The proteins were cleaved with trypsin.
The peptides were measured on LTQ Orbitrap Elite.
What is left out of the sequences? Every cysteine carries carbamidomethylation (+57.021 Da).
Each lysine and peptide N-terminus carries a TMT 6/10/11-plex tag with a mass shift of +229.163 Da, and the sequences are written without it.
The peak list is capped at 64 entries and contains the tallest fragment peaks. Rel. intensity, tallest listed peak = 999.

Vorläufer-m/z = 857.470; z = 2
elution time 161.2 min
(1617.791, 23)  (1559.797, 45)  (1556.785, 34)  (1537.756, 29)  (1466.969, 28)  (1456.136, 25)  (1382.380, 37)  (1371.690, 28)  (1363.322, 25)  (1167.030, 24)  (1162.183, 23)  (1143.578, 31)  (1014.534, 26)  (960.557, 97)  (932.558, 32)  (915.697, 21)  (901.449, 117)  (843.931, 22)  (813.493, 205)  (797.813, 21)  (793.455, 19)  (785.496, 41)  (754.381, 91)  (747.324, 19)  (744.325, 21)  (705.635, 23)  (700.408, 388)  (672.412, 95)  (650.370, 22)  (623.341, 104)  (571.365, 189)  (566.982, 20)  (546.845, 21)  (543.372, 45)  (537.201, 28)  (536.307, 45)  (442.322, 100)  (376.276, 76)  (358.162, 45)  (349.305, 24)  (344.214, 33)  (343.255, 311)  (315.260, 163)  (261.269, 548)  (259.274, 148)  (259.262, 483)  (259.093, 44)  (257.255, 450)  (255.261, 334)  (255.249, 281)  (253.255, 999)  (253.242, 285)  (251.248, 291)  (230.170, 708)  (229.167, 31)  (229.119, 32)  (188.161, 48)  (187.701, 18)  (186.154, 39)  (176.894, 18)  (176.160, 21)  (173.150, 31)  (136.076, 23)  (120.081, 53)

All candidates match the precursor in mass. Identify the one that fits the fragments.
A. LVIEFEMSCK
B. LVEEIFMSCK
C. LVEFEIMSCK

B, that is, LVEEIFMSCK. Matches among the b and y ions: 8 for A, 14 for B and 10 for C.

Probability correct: 0.99
Fragment annotation: imm(F) at 120.081 | intact tag at 230.170 | a_1 at 315.260 | b_1 at 343.255 | internal-VEE at 358.162 | y_1 at 376.276 | b_2 at 442.322 | y_2 at 536.307 | a_3 at 543.372 | b_3 at 571.365 | y_3 at 623.341 | a_4 at 672.412 | b_4 at 700.408 | y_4 at 754.381 | a_5 at 785.496 | b_5 at 813.493 | y_5 at 901.449 | b_6 at 960.557 | y_6 at 1014.534 | y_7 at 1143.578 | y_9 at 1371.690